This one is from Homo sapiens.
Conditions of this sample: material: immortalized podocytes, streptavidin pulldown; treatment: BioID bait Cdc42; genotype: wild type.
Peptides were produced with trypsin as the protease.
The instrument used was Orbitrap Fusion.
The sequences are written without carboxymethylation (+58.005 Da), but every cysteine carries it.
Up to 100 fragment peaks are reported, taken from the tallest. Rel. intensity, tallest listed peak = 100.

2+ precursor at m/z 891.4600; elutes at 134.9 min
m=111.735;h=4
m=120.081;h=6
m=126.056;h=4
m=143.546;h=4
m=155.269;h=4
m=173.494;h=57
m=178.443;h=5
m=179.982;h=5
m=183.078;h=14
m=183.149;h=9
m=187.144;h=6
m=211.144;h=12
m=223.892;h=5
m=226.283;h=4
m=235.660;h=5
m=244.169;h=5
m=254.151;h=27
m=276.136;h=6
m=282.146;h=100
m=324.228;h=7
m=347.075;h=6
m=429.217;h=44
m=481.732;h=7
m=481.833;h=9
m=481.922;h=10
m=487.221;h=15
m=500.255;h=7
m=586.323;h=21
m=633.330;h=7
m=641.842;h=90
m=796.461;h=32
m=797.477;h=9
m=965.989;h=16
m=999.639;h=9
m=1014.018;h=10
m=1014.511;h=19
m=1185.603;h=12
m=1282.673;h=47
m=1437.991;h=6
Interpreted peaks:
y5 586.323
y7 +PL 796.461
y11 1282.673
y11 2+ 641.842
b2 +(fo)-GP 183.078
b3 +V 282.146
b4 +F 429.217
b5 +A 500.255
y11-NH3 2+ 633.330
a3 254.151
internal PL-CO 183.149
internal PL 211.144
internal PPYE 487.221
imm. F 120.081
Interpretation: (fo)-GPVFAPPYEPLPENVK (prob. 0.40)